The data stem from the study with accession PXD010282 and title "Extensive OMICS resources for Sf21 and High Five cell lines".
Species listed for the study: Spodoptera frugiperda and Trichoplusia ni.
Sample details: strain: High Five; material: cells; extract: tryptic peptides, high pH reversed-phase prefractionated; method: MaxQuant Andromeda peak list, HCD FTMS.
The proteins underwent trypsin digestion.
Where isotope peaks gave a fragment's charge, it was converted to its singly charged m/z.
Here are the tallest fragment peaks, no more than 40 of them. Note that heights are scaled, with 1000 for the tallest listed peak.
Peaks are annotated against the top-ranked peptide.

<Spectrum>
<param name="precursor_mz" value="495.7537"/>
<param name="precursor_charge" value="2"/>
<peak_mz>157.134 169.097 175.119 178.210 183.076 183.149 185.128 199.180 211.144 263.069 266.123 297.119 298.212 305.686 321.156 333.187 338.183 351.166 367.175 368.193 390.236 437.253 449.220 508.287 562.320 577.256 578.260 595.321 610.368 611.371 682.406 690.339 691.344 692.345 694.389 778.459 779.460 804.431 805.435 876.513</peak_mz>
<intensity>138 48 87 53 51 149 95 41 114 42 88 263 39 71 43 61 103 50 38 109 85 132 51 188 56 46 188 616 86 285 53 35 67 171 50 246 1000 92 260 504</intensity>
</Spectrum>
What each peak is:
175.119  y1 +R
338.183  y2 +Y
437.253  y3 +V
508.287  y4 +A
595.321  y5 +S
694.389  y6 +V
183.076  b2 +(-17.03)-QA
297.119  b3 +N
321.156  y2-NH3
Match: (-17.03)-QANVSAVYR (0.99)
Molecular formula: C43H67N13O14 | Calculated mass: 989.4930 Da | Error: -0.2 ppm | Backbone bonds with an ion: 7 of 8 | Protein: Tether containing UBX domain for GLUT4 isoform X1 (LOC113495775, A0A7E5VQQ9) | Location: 166-174 | Protein's organism: Trichoplusia ni | Observed mass: 989.493 Da | Order not shown by the fragments: Q1-A2